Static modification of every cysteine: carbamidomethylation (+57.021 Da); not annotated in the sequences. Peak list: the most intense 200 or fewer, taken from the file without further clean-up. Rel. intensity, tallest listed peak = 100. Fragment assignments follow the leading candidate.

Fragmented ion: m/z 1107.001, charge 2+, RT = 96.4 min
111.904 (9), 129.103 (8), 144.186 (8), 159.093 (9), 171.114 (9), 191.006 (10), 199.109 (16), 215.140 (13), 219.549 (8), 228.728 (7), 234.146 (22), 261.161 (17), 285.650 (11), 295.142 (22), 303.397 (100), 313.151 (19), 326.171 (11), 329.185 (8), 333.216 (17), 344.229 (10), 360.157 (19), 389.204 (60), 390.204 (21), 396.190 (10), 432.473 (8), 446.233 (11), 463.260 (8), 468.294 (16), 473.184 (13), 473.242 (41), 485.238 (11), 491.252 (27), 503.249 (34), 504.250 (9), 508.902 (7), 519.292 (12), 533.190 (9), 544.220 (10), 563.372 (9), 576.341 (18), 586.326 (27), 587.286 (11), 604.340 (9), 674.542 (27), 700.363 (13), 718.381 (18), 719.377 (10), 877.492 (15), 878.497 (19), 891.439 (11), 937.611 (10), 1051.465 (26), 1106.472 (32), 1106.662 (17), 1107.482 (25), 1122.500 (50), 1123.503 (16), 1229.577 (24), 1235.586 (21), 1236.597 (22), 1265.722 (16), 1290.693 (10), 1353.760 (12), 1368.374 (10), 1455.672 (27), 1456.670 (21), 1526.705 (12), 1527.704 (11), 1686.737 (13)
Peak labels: y2 = 234.15; y3 = 333.22; y4 = 519.29; y8 = 891.44; y9 = 1051.47; y10 = 1122.50; y11 = 1235.59; y13 = 1455.67; y14 = 1526.71; y15 = 1686.74; y1-H2O = 129.10; int PTN-H2O = 295.14; int PTN = 313.15; int PTNC = 473.18; int PTNCA = 544.22; imm. W = 159.09; y10 M+1 = 1123.50; y11 M+1 = 1236.60; y13 M+1 = 1456.67; y14 M+1 = 1527.70
Matches:
  VDPTNCAGYLACSNGNWVSK	0.99
Modifications: only the fixed ones; Elemental formula: C93H141N27O32S2; Explained intensity: 30%; Backbone bonds with an ion: 10 of 19; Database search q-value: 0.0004; Neutral mass: 2211.987 Da; Residues the ladder does not order: V1-N5, G8-Y9, S13-N16, S19-K20

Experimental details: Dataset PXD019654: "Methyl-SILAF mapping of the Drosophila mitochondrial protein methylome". The sample comes from Drosophila melanogaster. The proteins had been digested by trypsin. Ion dissociation was performed by HCD.